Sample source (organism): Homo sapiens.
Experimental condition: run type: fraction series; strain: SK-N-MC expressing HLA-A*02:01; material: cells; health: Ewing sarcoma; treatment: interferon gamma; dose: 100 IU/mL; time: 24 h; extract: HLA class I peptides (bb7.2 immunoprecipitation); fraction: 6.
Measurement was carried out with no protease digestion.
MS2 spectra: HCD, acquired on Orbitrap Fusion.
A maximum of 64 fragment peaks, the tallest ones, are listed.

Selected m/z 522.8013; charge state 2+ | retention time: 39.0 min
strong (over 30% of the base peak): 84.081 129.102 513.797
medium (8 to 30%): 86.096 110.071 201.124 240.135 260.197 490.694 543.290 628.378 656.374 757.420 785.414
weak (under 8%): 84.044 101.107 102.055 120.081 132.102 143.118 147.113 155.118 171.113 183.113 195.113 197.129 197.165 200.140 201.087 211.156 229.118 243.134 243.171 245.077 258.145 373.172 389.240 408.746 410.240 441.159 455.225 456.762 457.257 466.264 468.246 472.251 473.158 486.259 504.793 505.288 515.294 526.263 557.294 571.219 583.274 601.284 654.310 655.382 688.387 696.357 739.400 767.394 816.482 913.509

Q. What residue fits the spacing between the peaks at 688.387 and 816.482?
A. The interval measures 128.095 and matches lysine (K), residue mass 128.095.

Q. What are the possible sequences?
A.
1. EVKEDIAKL (secure, 99%)

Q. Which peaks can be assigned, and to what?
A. 84.044 = imm(E-H2O); 84.081 = imm(K-NH3); 86.096 = imm(L/I); 101.107 = imm(K); 102.055 = a_1; 132.102 = y_1; 201.124 = a_2; 229.118 = b_2; 243.171 = y_2-NH3; 260.197 = y_2; 373.172 = internal KED; 408.746 = y_7 2+; 457.257 = b_8 2+; 468.246 = b_4-H2O; 486.259 = b_4; 513.797 = precursor-H2O 2+; 583.274 = b_5-H2O; 601.284 = b_5; 688.387 = y_6; 696.357 = b_6-H2O; 767.394 = b_7-H2O; 785.414 = b_7; 816.482 = y_7; 913.509 = b_8

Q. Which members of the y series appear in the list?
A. y1, y2, y6 and y7.

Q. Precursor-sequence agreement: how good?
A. The theoretical m/z is 522.8004, which gives an error of +1.7 ppm.

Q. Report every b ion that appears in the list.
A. b2, b4, b5, b7 and b8.

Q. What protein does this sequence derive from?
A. Heat shock protein 75 kDa, mitochondrial (TRAP1, Q12931), residues 459 to 467.